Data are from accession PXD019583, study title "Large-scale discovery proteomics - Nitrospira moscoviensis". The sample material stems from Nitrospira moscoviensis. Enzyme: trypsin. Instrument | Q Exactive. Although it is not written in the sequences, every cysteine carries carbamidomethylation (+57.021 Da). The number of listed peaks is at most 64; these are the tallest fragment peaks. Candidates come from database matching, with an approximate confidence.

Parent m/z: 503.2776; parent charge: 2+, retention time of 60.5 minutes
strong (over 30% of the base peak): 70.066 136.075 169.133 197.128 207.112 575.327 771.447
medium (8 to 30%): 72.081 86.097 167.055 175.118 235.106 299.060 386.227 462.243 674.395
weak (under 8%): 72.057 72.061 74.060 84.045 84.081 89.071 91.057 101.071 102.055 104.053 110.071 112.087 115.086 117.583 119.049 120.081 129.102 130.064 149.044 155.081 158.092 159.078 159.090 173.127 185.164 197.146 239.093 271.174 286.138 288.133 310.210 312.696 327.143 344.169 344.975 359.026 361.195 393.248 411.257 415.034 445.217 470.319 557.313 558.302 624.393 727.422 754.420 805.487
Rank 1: AYPVLTWR
How sure: secure
Elemental formula: C49H72N12O11
Explained intensity: 84%
Backbone bonds with an ion: 6 of 7
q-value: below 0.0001
Residues whose order the peaks leave open: A1-Y2
Matched peaks: immonium P 70.07; immonium V 72.08; immonium T 74.06; immonium L/I 86.10; immonium R-NH3 112.09; immonium Y 136.08; y1-NH3 158.09; immonium W 159.09; int PV-CO 169.13; y1 175.12; int PV 197.13; a2 207.11; b2 235.11; int TW 288.13; int PVL 310.21; y2-NH3 344.17; y2 361.20; y6(2+) 386.23; int PVLT 411.26; y3-NH3 445.22; y3 462.24; y4-H2O 557.31; y4-NH3 558.30; y4 575.33; y5 674.40; y6-NH3 754.42; y6 771.45